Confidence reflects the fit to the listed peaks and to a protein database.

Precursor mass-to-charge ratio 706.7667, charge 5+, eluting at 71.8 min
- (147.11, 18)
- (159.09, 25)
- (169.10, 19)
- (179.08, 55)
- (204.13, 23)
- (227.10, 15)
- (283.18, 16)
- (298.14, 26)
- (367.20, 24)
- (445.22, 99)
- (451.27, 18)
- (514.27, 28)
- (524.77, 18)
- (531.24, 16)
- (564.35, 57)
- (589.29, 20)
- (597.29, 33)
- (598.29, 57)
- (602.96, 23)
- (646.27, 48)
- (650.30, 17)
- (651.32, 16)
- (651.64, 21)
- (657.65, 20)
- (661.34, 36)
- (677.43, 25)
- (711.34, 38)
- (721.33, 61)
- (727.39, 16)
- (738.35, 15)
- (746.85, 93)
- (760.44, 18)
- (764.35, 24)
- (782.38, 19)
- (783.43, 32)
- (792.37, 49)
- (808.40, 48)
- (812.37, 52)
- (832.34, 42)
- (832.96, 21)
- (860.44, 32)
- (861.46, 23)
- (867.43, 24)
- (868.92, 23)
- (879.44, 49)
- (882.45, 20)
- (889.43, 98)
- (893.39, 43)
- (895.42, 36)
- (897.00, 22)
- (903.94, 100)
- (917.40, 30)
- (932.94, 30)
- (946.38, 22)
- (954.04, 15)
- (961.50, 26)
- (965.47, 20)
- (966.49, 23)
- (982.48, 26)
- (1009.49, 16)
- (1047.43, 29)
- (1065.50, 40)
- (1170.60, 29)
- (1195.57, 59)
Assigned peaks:
m/z 147.11: y1
m/z 169.10: int. PA
m/z 227.10: int. EP
m/z 283.18: int. GPK
m/z 298.14: int. PEA
m/z 445.22: y9++
m/z 524.77: b10-H2O++
m/z 589.29: b11-H2O++
m/z 598.29: b11++
m/z 711.34: b13++
m/z 721.33: y7
m/z 738.35: b14-NH3++
m/z 746.85: b14++
m/z 783.43: y16++
m/z 792.37: y8
m/z 812.37: b15++
m/z 832.96: y17++
m/z 868.92: b16++
m/z 889.43: y9
m/z 897.00: y18++
m/z 932.94: b17++
m/z 982.48: b18++
m/z 1170.60: y12
m/z 1195.57: b11
Hits:
* ARVHVSEEGTEPEAMLQVLGPKPALPAGTEDTAK picked at isotope +1 (90%)
Mods: none
Backbone bonds with an ion: 12 of 33
From protein: Gelsolin (GSN, P06396)
Location: 256-289
Precursor neutral mass: 3528.797 Da (M+1 peak)

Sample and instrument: The sample originates from Homo sapiens. Sample conditions: strain: NB4; material: cells; medium: RPMI-1640; method: label-free nanoLC-MS/MS, Q Exactive, Top10 HCD. Protein digestion was performed with trypsin. Fragmentation method: HCD.